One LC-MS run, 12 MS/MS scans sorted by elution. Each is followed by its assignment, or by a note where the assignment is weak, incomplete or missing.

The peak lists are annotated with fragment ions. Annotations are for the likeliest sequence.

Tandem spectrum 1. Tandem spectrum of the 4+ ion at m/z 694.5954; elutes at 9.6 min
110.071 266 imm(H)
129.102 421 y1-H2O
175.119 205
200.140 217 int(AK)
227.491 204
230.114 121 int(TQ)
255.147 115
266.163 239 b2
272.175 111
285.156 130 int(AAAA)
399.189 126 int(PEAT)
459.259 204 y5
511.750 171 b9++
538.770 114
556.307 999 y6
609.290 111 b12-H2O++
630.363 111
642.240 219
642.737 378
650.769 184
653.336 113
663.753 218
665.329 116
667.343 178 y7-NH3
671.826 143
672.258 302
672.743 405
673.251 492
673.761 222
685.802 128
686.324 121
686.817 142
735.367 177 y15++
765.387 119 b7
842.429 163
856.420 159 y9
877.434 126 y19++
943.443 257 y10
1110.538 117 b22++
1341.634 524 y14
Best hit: HKPEATTQEAAAAKPEATSGDQPPSAGK (good, 90%)
Calculated mass: 2774.3471 Da | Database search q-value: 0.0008 | From protein: MYB binding protein 1a (MYBBP1A, E1BKX3) | Observed mass: 2774.352 Da | Residues the ladder does not order: H1-K2, P3-T7, Q8-E9, P15-T18, G20-Q22, P24-K28

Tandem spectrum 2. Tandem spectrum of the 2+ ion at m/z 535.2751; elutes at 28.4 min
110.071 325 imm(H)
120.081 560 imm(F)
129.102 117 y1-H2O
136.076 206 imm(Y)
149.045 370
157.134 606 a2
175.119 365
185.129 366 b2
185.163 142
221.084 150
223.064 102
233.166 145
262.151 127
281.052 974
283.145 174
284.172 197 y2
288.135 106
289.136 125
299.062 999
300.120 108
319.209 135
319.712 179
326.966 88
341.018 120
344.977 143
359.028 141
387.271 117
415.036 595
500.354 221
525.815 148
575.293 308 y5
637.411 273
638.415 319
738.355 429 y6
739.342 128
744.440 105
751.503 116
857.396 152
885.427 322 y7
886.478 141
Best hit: ALFYGSFHK (firm, 98%)
Calculated mass: 1068.5393 Da | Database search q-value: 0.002 | Observed mass: 1068.536 Da | Residues the ladder does not order: A1-L2, G5-F7, H8-K9

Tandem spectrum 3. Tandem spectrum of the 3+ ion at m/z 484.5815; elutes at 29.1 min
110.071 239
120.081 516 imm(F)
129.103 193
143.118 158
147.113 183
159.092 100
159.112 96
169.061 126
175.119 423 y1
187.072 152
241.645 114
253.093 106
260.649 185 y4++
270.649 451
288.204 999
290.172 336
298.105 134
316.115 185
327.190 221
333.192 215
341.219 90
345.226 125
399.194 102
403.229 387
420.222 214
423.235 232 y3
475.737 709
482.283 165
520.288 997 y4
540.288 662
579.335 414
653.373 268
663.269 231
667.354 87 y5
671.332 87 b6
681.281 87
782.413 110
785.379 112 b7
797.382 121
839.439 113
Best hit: VKDVNDNFPTFR (good, 90%)
Calculated mass: 1450.7205 Da | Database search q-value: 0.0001 | From protein: Desmoglein 3 (DSG3, E1BM91) | Observed mass: 1450.723 Da | Residues the ladder does not order: V1-D6, T10-F11

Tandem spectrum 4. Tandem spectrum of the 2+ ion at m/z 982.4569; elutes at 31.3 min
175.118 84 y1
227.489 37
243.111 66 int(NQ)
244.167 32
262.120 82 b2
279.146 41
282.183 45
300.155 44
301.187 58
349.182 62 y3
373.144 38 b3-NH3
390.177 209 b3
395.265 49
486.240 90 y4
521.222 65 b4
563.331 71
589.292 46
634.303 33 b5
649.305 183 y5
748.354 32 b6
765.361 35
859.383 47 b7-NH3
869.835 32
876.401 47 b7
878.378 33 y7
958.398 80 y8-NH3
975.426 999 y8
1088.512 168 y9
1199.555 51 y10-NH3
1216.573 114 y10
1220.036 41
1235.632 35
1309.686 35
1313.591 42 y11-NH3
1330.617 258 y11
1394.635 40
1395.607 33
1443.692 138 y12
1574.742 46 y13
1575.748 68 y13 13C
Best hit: FNQMLNQIPNDYHSSR (firm, 99%)
Calculated mass: 1962.9006 Da | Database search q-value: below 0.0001 | Observed mass: 1962.899 Da | Residues the ladder does not order: F1-N2, N10-D11

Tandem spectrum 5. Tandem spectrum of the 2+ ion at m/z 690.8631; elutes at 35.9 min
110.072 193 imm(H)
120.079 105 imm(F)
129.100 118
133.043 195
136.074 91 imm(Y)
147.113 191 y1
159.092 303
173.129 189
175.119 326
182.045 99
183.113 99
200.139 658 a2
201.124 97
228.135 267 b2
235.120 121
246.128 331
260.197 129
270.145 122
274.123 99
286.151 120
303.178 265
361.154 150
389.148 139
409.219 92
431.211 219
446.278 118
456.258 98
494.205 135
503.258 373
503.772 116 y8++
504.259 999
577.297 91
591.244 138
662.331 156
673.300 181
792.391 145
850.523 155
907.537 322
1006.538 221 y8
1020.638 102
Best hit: NIFPYHYVTVK (good, 90%)
Calculated mass: 1379.7238 Da | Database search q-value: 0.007 | From protein: Glycogen debranching enzyme (AGL, A0AAA9SJD1) | Observed mass: 1379.712 Da | Residues the ladder does not order: N1-I2, P4-V10

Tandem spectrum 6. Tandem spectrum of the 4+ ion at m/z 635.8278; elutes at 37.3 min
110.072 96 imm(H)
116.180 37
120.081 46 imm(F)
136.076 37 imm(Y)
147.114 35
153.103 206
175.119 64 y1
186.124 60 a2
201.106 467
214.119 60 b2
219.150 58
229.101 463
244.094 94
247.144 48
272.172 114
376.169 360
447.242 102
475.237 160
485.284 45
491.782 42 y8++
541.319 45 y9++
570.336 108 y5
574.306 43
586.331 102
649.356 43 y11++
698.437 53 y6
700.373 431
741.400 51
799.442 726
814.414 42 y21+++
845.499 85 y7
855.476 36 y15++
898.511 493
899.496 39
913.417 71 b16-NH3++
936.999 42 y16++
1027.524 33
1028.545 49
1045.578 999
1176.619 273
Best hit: VNESTHYDLALTDVHFKPGQIR (good, 90%)
Calculated mass: 2539.2819 Da | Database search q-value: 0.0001 | From protein: Tripeptidyl-peptidase 2 (TPP2, A5PK39) | Observed mass: 2539.282 Da | Residues the ladder does not order: E3-H6, D8-L11, T12-D13, P18-I21

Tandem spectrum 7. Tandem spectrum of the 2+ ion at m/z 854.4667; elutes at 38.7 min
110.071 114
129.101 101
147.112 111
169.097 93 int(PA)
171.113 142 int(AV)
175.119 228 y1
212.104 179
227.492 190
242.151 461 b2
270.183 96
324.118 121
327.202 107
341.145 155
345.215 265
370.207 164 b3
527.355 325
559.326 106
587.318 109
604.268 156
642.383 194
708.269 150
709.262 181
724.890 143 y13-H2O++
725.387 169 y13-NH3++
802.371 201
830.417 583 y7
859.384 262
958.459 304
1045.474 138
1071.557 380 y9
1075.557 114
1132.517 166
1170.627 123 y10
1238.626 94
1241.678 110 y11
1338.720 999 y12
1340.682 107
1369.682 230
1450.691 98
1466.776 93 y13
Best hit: LQQPAVLQPLTSC(+57.02)PR (firm, 99%)
Calculated mass: 1706.9138 Da | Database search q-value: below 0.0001 | Observed mass: 1706.919 Da | Residues the ladder does not order: L1-Q2, L7-Q8, P9-P14

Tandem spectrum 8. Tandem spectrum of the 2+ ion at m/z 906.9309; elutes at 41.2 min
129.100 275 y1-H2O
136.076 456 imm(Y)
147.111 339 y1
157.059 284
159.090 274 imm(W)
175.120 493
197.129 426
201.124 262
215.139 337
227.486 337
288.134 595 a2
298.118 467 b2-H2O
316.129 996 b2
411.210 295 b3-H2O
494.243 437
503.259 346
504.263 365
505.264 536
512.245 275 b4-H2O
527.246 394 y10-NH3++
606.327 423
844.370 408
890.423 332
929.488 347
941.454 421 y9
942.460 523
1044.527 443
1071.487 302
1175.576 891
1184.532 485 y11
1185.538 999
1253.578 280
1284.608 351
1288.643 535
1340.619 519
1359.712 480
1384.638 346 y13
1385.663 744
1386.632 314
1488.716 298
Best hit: EWITVNEGSGSLETYK (good, 90%)
Calculated mass: 1811.8578 Da | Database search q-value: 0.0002 | From protein: Desmocollin-3 (DSC3, Q28060) | Observed mass: 1811.847 Da | Residues the ladder does not order: E1-W2, T4-V5, N6-E7, G8-Y15

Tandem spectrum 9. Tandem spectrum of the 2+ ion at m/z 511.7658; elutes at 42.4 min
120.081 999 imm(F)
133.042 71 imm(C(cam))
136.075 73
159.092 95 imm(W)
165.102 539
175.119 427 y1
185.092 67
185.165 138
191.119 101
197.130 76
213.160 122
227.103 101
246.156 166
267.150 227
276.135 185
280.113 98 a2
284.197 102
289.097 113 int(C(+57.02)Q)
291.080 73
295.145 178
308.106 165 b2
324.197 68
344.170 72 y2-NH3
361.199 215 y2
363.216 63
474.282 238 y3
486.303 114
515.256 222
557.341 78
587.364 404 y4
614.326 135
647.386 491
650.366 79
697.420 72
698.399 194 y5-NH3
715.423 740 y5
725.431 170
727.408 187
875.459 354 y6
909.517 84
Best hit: FC(+57.02)QLLWR (good, 90%)
Calculated mass: 1021.5168 Da | Observed mass: 1021.517 Da | Residues the ladder does not order: none

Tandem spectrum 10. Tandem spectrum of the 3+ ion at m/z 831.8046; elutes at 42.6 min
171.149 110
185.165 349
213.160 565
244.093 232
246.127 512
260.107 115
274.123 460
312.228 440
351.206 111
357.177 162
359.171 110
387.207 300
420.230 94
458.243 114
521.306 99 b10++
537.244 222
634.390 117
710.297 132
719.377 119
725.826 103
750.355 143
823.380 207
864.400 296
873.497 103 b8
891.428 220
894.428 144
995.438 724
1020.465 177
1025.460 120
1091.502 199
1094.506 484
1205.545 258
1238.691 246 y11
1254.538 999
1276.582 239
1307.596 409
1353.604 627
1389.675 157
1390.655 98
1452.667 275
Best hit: LAIHNPNLPATLPVTSQNIQPVR (tentative, 60%)
Observed mass: 2492.392 Da
Another precursor seems to contribute: C(+57.02)LLANAEGDGELC(+57.02)IK [z=2] - b2 (274.12); b3 (387.21); y3 (420.23); b4 (458.24); y6 (719.38); y8 (891.43); y9 (1020.47); y10 (1091.50); y11 (1205.55); y12 (1276.58); y13 (1389.68)

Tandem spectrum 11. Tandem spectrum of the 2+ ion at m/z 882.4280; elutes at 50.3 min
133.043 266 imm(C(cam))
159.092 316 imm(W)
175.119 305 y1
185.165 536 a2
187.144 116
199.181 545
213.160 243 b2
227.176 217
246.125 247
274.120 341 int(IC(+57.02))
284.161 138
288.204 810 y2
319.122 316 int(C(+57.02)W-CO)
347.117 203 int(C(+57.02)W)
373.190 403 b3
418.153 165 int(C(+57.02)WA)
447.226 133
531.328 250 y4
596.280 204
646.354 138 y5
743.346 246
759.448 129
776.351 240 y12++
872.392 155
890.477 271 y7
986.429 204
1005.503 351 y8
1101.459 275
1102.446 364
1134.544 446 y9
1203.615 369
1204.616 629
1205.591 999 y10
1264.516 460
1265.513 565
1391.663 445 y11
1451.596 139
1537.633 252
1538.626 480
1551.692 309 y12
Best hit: VIC(+57.02)WAEDMLDKDLR (firm, 99%)
Calculated mass: 1762.8382 Da | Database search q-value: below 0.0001 | From protein: Methylthioribose-1-phosphate isomerase (MRI1, Q2NL31) | Observed mass: 1762.841 Da | Residues the ladder does not order: V1-I2, M8-L9, K11-D12
Another precursor seems to contribute: LISWYDNEFGYSNR [z=2] - b2 (227.18); y5 (596.28); y6 (743.35); y7 (872.39); y8 (986.43); y9 (1101.46); y12 (1537.63)

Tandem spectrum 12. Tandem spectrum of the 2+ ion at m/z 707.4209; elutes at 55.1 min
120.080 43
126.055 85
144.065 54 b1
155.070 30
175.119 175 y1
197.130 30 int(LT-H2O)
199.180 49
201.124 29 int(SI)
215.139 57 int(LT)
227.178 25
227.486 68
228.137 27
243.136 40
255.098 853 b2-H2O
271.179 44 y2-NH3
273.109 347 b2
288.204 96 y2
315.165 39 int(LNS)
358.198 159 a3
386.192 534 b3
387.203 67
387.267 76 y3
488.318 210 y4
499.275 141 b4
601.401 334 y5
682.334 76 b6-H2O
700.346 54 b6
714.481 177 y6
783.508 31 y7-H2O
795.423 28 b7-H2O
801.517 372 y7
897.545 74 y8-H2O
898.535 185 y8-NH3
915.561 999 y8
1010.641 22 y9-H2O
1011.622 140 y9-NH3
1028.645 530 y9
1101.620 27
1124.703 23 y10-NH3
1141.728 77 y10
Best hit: (+42.01)-TELLNSILTVIR (firm, 99%)
Calculated mass: 1412.8239 Da | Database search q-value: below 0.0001 | From protein: Repetin (RPTN, A0A3Q1M4I0) | Observed mass: 1412.827 Da | Residues the ladder does not order: none

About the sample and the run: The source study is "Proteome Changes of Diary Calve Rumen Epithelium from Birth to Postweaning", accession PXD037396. Sample species: Bos taurus. Experimental condition: strain: Holstein; material: rumen epithelium. Protein cleavage by trypsin. Run on Q Exactive HF, fragmented with HCD.